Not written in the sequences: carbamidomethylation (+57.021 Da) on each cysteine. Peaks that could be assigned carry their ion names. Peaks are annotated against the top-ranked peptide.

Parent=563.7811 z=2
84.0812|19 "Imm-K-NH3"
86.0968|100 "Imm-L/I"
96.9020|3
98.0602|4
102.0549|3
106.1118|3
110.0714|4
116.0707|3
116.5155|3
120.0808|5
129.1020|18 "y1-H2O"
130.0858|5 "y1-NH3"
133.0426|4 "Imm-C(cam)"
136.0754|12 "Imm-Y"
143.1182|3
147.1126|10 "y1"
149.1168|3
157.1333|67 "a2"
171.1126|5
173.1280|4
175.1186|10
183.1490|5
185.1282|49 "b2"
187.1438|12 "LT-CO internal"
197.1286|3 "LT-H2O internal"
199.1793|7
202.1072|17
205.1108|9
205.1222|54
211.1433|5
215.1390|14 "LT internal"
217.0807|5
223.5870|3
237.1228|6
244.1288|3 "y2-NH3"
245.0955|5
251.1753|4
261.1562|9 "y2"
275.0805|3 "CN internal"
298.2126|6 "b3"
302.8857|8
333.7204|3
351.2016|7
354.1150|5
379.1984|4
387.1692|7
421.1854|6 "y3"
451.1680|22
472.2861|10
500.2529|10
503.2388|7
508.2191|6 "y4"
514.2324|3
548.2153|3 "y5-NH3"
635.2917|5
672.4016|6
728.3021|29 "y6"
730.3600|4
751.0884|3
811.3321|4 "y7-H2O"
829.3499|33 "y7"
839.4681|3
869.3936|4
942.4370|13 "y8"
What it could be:
1. ALLTYGSCNK - very strong
Precursor mass error: -1.1 ppm
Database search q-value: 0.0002
Protein match: CD5 antigen-like (Cd5l, Q9QWK4)
Residues: 187-196
Protein's organism: Mus musculus

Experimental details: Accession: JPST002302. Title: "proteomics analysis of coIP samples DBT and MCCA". Biological source: Mus musculus. Recorded for this sample: genotype: wild type; treatment: IgG control pull-down. The digestion used trypsin. Tandem mass spectra were obtained on Q Exactive by means of HCD fragmentation.